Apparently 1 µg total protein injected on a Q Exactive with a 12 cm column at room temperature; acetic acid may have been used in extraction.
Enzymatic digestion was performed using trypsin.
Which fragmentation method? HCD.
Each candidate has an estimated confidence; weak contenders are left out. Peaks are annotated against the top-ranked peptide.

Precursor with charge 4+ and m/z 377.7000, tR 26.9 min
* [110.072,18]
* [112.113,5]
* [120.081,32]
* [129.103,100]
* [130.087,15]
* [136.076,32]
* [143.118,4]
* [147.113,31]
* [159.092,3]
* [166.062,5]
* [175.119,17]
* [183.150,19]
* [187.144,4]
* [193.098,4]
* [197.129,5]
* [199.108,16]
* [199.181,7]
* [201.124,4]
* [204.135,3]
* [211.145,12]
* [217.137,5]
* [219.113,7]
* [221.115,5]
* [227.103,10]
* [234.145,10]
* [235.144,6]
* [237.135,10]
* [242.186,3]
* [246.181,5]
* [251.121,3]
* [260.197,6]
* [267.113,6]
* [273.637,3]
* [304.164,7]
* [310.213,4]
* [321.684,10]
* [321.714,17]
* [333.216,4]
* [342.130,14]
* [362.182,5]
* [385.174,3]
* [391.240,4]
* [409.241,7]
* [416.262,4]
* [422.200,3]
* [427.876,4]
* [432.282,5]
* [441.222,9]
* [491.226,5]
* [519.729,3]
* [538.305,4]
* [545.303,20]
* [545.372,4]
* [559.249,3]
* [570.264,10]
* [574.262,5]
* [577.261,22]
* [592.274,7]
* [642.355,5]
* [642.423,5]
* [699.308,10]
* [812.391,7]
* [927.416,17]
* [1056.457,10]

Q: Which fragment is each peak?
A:
175.119,y1 +R
304.164,y2 +E
441.222,y3 +H
221.115,y3(2+)
570.264,y4 +E
699.308,y5 +E
812.391,y6 +L
927.416,y7 +D
1056.457,y8 +E
577.261,y9(2+) +P
385.174,y9(3+)
427.876,y10(3+) +K
519.729,y8-H2O(2+)
199.181,a2
342.130,int PED
110.072,immonium H

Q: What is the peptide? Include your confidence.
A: LIKPEDLEEHER
Assignment confidence: 0.99

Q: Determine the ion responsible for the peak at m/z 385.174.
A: The annotation at m/z 385.174 is y9(3+), which stands for the last 9 residues (PEDLEEHER), charge 3+.

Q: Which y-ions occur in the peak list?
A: y1, y2, y3, y4, y5, y6, y7, y8, y9 and y10.

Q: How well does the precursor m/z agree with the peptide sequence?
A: Compared with the calculated m/z (377.6992), the error amounts to +2.0 ppm.